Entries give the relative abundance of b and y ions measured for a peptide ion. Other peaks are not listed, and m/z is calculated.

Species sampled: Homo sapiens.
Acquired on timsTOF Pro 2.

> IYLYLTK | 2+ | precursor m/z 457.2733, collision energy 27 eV
	{248.16, 31} y2
	{277.15, 29} b2
	{361.24, 39} y3
	{390.24, 15} b3
	{524.31, 42} y4
	{553.30, 25} b4
	{637.39, 100} y5
	{800.46, 57} y6

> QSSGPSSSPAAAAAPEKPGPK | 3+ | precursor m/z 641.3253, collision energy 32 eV
	{301.19, 20} y3
	{360.15, 27} b4
	{376.72, 18} y7(2+)
	{398.24, 27} y4
	{412.24, 54} y8(2+)
	{447.76, 26} y9(2+)
	{457.20, 26} b5
	{483.27, 30} y10(2+)
	{518.79, 21} y11(2+)
	{526.33, 26} y5
	{544.24, 4} b6
	{554.31, 19} y12(2+)
	{602.84, 67} y13(2+)
	{631.27, 16} b7
	{646.35, 55} y14(2+)
	{655.38, 18} y6
	{689.87, 37} y15(2+)
	{718.30, 23} b8
	{733.39, 33} y16(2+)
	{752.43, 100} y7
	{781.91, 63} y17(2+)
	{810.42, 24} y18(2+)
	{811.39, 13} b18(2+)
	{823.47, 66} y8
	{839.91, 28} b19(2+)
	{853.94, 29} y19(2+)
	{886.39, 9} b10
	{888.43, 11} b20(2+)
	{894.50, 86} y9
	{897.46, 25} y20(2+)
	{957.43, 8} b11
	{965.54, 41} y10
	{1028.46, 14} b12
	{1036.58, 18} y11
	{1099.50, 17} b13
	{1107.62, 15} y12
	{1170.54, 15} b14
	{1204.67, 21} y13

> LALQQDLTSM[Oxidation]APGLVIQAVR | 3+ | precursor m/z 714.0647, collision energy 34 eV
	{298.21, 17} b3
	{345.22, 21} y3
	{426.27, 10} b4
	{473.28, 47} y4
	{476.80, 100} y9(2+)
	{512.32, 39} y10(2+)
	{554.33, 48} b5
	{585.84, 32} y11(2+)
	{586.37, 61} y5
	{629.35, 21} y12(2+)
	{669.36, 28} b6
	{679.88, 17} y13(2+)
	{685.44, 50} y6
	{782.44, 35} b7
	{798.52, 34} y7
	{855.54, 54} y8
	{883.49, 11} b8
	{952.59, 49} y9
	{970.52, 17} b9
	{1023.63, 18} y10
	{1117.56, 18} b10
	{1170.67, 18} y11
	{1188.59, 24} b11
	{1257.70, 15} y12
	{1586.86, 3} y15
	{1667.90, 3} b16

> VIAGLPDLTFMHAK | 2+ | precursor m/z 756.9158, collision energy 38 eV
	{341.22, 92} b4
	{486.25, 21} y4
	{633.32, 20} y5
	{847.45, 60} y7
	{1059.53, 100} y9
	{1172.61, 29} y10
	{1229.63, 20} y11
	{1300.67, 42} y12

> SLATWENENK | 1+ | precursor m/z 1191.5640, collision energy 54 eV
	{504.24, 64} y4
	{633.28, 55} y5
	{688.33, 89} b6
	{802.37, 100} b7
	{819.36, 75} y6
	{920.41, 40} y7
	{931.42, 38} b8
	{991.45, 21} y8
	{1045.46, 21} b9

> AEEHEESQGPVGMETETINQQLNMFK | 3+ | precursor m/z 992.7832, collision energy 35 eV
	{294.18, 100} y2
	{539.26, 17} y4
	{625.77, 52} b12(2+)
	{725.27, 39} b6
	{755.81, 57} b14(2+)
	{892.42, 77} y15(2+)
	{908.47, 55} y7
	{921.38, 69} b17(2+)
	{941.96, 31} y16(2+)
	{977.92, 56} b18(2+)
	{990.48, 32} y17(2+)
	{1022.51, 13} y8
	{1163.00, 87} b21(2+)
	{1193.51, 13} b11
	{1276.56, 35} b23(2+)
	{1342.08, 53} b24(2+)
	{1510.61, 64} b14

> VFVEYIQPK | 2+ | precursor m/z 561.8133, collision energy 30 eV
	{244.17, 18} y2
	{247.14, 28} b2
	{346.21, 25} b3
	{372.22, 20} y3
	{475.26, 14} b4
	{485.31, 32} y4
	{638.32, 18} b5
	{648.37, 43} y5
	{751.40, 20} b6
	{777.41, 85} y6
	{876.48, 100} y7
	{879.46, 8} b7
	{976.51, 31} b8
	{1023.55, 28} y8

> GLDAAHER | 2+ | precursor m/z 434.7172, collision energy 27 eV
	{286.14, 9} b3
	{304.16, 15} y2
	{357.18, 16} b4
	{441.22, 45} y3
	{512.26, 44} y4
	{583.29, 69} y5
	{694.32, 19} b7
	{698.32, 100} y6
	{811.41, 24} y7

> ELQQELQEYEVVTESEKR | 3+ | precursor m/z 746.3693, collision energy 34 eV
	{243.13, 13} b2
	{303.21, 31} y2
	{371.19, 16} b3
	{474.26, 16} y8(2+)
	{499.25, 15} b4
	{519.29, 29} y4
	{620.31, 15} y10(2+)
	{628.29, 13} b5
	{648.33, 11} y5
	{684.84, 38} y11(2+)
	{741.38, 12} b6
	{748.86, 52} y12(2+)
	{749.38, 20} y6
	{805.41, 100} y13(2+)
	{848.45, 12} y7
	{869.44, 16} b7
	{869.93, 38} y14(2+)
	{933.96, 53} y15(2+)
	{947.52, 15} y8
	{997.99, 23} y16(2+)
	{998.48, 22} b8
	{1076.56, 7} y9
	{1161.54, 4} b9
	{1239.62, 16} y10
	{1290.58, 12} b10
	{1368.66, 6} y11

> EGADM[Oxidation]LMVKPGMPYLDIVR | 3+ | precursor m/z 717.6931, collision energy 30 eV
	{438.25, 73} y7(2+)
	{502.30, 34} y4
	{503.77, 84} y8(2+)
	{520.17, 47} b5
	{580.81, 68} y10(2+)
	{615.38, 43} y5
	{633.25, 33} b6
	{644.86, 100} y11(2+)
	{687.32, 26} b13(2+)
	{694.39, 61} y12(2+)
	{759.91, 59} y13(2+)
	{778.45, 35} y6
	{816.45, 47} y14(2+)
	{863.36, 27} b8
	{875.50, 39} y7
	{889.97, 81} y15(2+)
	{983.00, 62} y17(2+)
	{1160.61, 18} y10
	{1387.78, 9} y12

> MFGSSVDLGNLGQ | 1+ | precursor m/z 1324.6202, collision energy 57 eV
	{488.25, 55} y5
	{510.20, 44} b5
	{601.33, 50} y6
	{609.27, 50} b6
	{716.36, 77} y7
	{724.30, 57} b7
	{815.43, 49} y8
	{837.38, 51} b8
	{894.40, 44} b9
	{902.46, 47} y9
	{989.49, 68} y10
	{1008.45, 20} b10
	{1046.51, 100} y11
	{1121.53, 75} b11
	{1178.55, 50} b12
	{1193.58, 24} y12